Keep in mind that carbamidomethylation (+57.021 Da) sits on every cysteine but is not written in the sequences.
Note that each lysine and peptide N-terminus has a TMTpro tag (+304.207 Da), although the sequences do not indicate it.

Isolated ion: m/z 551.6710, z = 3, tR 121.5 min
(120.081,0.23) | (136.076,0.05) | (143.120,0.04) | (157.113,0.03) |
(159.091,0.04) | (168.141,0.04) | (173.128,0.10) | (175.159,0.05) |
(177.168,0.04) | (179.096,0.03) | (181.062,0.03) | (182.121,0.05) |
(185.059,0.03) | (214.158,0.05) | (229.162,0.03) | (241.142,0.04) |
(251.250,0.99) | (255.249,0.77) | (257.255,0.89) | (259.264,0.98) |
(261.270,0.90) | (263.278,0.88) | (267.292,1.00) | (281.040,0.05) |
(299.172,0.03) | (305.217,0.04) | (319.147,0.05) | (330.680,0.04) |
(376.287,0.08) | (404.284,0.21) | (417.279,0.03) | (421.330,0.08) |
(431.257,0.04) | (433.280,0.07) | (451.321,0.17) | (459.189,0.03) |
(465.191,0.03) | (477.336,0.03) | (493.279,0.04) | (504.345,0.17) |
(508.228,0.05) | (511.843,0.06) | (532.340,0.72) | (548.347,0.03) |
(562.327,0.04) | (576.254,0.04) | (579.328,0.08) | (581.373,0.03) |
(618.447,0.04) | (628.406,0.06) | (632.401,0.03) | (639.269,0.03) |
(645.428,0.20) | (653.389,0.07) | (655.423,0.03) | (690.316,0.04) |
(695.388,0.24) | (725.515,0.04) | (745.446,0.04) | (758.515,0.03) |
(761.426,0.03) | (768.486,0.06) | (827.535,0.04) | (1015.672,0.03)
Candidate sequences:
* VQILSLDEK: 95%
PTMs: only the fixed ones
Elemental formula: C62[13C]14H131N13[15N]4O22
Precursor mass error: -5.7 ppm
Bond coverage: 6 of 8
Precursor neutral mass: 1651.991 Da
Order taken from the database: S5-L6, D7-E8
Marked peaks:
451.321,y(1)
695.388,y(3)
404.284,b(1)
532.340,b(2)
645.428,b(3)
758.515,b(4)
628.406,b(3)-NH3
827.535,b(5)-H2O
376.287,a(1)
504.345,a(2)
305.217,tag ion

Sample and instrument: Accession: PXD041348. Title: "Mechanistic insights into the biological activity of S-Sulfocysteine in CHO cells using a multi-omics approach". Sample species: Cricetulus griseus. Sample details: run type: fraction series; strain: CHO-K1 GS; material: cells; extract: tryptic peptides, high pH reversed-phase fraction; fraction: fraction 3. Proteolysis: trypsin. The measurements were made on timsTOF Pro.